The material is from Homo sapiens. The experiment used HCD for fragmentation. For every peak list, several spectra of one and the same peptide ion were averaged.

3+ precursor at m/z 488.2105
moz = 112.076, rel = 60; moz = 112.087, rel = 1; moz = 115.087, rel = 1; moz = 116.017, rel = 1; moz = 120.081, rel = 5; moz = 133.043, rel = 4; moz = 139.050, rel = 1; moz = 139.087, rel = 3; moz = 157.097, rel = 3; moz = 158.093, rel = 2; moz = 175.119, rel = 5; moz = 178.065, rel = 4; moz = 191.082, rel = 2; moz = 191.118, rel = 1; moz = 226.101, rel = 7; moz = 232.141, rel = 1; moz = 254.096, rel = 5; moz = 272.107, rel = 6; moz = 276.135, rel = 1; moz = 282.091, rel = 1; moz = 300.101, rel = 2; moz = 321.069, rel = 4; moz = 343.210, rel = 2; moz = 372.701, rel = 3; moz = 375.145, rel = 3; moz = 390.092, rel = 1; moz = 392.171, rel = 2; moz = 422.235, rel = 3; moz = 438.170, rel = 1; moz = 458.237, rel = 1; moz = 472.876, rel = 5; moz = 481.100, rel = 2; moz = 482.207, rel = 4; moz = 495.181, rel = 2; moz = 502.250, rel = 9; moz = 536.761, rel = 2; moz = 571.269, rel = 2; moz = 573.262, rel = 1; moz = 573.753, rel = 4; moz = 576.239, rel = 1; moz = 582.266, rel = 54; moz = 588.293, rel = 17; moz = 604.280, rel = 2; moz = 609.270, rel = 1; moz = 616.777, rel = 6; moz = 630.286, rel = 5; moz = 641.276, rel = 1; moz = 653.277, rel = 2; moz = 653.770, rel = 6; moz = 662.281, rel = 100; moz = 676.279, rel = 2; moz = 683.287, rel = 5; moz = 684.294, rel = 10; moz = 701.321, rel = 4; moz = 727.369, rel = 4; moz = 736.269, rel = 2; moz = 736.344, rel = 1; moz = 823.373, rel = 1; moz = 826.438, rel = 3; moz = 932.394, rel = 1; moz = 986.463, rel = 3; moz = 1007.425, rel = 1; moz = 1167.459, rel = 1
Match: [Acetyl]-PC[Carbamidomethyl]C[Carbamidomethyl]C[Carbamidomethyl]VRPVC[Carbamidomethyl]GR, 99%
Mods: acetylation on the N-terminus, carbamidomethylation on C2, carbamidomethylation on C3, carbamidomethylation on C4 and carbamidomethylation on C9 | Elemental formula: C56H95N21O17S4 | Calculated monoisotopic mass: 1461.6098 Da | Explained intensity: 76% | Cleavages seen: 9 of 10
Ion assignments: 112.076 [a1] | 112.087 [imm(R-NH3)] | 133.043 [imm(C(cam))] | 158.093 [y1-NH3] | 175.119 [y1] | 232.141 [y2] | 272.107 [a2] | 282.091 [b2-H2O] | 300.101 [b2] | 321.069 [internal C[Carbamidomethyl]C[Carbamidomethyl]] | 372.701 [y6++] | 375.145 [y3-NH3] | 392.171 [y3] | 422.235 [y7++] | 438.170 [b6++] | 481.100 [internal C[Carbamidomethyl]C[Carbamidomethyl]C[Carbamidomethyl]] | 482.207 [p-H2O+++] | 502.250 [y8++] | 571.269 [y5-NH3] | 573.753 [y9-NH3++] | 576.239 [internal C[Carbamidomethyl]C[Carbamidomethyl]VR] | 582.266 [y9++] | 588.293 [y5] | 653.770 [y10-NH3++] | 662.281 [y10++] | 727.369 [y6-NH3] | 826.438 [y7-NH3] | 986.463 [y8-NH3]